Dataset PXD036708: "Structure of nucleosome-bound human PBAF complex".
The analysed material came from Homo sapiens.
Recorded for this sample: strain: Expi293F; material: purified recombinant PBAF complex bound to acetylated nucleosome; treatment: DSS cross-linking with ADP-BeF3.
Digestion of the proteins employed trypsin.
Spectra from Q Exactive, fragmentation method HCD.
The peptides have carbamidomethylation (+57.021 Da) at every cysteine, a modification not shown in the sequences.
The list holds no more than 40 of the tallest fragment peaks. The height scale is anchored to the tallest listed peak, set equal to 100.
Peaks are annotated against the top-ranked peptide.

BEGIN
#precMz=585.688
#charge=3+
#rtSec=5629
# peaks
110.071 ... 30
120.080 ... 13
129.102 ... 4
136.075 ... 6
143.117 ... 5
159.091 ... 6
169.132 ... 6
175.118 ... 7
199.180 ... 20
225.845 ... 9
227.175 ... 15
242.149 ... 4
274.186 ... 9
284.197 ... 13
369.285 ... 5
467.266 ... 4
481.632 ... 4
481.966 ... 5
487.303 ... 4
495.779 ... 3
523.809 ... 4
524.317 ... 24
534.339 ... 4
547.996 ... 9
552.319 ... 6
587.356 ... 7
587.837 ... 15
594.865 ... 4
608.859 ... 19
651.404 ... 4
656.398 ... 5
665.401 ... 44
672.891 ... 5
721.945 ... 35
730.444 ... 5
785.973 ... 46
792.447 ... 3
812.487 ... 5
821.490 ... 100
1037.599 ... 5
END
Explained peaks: -
Hits: not identified
Neutral mass: 1754.042 Da